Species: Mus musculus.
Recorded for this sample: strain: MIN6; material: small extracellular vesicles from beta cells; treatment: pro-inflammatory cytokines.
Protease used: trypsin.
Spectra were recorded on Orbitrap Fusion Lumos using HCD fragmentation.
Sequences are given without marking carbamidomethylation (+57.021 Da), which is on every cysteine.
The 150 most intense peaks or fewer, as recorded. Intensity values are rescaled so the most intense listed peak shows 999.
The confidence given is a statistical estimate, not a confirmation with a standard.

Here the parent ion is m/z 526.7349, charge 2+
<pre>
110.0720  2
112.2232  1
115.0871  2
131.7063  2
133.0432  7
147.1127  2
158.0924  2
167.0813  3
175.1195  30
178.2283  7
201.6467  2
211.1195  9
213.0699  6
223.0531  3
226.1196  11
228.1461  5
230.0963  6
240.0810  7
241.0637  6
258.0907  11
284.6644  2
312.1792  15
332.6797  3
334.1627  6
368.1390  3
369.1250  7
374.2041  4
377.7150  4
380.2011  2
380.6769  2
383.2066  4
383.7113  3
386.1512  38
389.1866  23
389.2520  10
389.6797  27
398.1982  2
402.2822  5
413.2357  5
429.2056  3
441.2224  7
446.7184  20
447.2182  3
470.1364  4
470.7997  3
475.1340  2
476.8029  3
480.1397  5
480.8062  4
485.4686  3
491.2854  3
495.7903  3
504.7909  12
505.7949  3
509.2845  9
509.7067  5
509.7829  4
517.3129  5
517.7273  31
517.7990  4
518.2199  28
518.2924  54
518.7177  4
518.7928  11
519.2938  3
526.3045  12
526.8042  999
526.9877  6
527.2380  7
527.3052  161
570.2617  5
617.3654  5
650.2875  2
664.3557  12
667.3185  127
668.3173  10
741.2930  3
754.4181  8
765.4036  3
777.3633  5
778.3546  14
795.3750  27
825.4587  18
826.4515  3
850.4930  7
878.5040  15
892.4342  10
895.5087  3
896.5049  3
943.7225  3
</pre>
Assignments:
175.1195: y1 +R
312.1792: y2 +H
441.2224: y3 +E
570.2617: y4 +E
667.3185: y5 +P
334.1627: y5^2
795.3750: y6 +Q
892.4342: y7 +P
446.7184: y7^2
258.0907: b2 +CP
386.1512: b3 +Q
741.2930: b6 +PEE
158.0924: y1-17
650.2875: y5-17
777.3633: y6-18
778.3546: y6-17
389.1866: y6-18^2
389.6797: y6-17^2
240.0810: b2-18
368.1390: b3-18
369.1250: b3-17
133.0432: a1
230.0963: a2
517.7273: prec-18^2
518.2199: prec-17^2
226.1196: int. PQ
110.0720: imm(H)
447.2182: y7^2 isotope
518.7177: prec-17^2 isotope
668.3173: y5 isotope
Ranking:
* CPQPEEHR (prob. 99%)
Modifications: only the fixed ones
Chemical formula: C42H65N15O15S
Precursor error: +4.5 ppm
Cleavages seen: 7 of 7
Protein match: Alpha-2-macroglobulin (A2M, Q7SIH1)
Specificity: one end was not made by the enzyme
Order not fixed by the main ion series: none